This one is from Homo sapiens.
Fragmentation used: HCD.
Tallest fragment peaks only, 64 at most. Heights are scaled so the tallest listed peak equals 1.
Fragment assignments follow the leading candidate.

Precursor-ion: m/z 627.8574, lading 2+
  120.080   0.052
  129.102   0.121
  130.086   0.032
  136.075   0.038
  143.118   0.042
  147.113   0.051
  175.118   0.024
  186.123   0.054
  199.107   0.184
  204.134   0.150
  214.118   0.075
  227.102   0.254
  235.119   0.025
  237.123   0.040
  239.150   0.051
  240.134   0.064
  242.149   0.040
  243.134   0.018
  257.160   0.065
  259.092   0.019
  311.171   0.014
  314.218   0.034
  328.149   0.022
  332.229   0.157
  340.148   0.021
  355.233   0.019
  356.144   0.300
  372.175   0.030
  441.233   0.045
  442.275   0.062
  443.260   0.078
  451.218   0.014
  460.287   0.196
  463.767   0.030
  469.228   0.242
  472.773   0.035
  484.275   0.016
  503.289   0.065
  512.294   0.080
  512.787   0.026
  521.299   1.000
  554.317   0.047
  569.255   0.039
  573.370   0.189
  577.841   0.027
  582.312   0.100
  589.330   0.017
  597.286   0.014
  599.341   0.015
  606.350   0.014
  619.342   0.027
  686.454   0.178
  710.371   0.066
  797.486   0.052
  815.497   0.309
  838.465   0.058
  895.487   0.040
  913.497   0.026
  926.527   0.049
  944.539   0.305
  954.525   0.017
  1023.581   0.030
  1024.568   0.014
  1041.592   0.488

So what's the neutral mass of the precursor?
Applying (m/z − 1.00728) × 2 yields 1253.700 Da.

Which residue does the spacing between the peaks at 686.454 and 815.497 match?
It works out to 129.043, which fits glutamate (E) (residue mass 129.043).

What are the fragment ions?
147.113: y(1), 204.134: y(2), 332.229: y(3), 460.287: y(4), 573.370: y(5), 686.454: y(6), 815.497: y(7), 944.539: y(8), 472.773: y(8)++, 1041.592: y(9), 521.299: y(9)++, 577.841: y(10)++, 214.118: b(2), 311.171: b(3), 569.255: b(5), 129.102: y(1)-H2O, 130.086: y(1)-NH3, 314.218: y(3)-H2O, 442.275: y(4)-H2O, 443.260: y(4)-NH3, 797.486: y(7)-H2O, 926.527: y(8)-H2O, 463.767: y(8)-H2O++, 1023.581: y(9)-H2O, 1024.568: y(9)-NH3, 512.294: y(9)-H2O++, 512.787: y(9)-NH3++, 186.123: a(2), 619.342: precursor-NH3++, 199.107: internal PE-CO, 227.102: internal PE, 242.149: internal IQ, 243.134: internal EL, 257.160: internal QK, 259.092: internal EE, 355.233: internal LIQ, 356.144: internal PEE, 372.175: internal EEL, 469.228: internal LPEE, 484.275: internal ELIQ, 582.312: internal PEELI, 710.371: internal PEELIQ

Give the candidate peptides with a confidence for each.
{"(+43.01)-GLPEELIQKGK": "99%"}

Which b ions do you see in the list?
b2, b3 and b5.

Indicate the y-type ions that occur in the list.
y1, y2, y3, y4, y5, y6, y7, y8, y9 and y10.

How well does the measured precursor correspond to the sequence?
Expected m/z 627.8563; deviation +1.8 ppm.

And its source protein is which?
Fatty acid-binding protein, liver (FABP1, P07148), residues 23 to 33.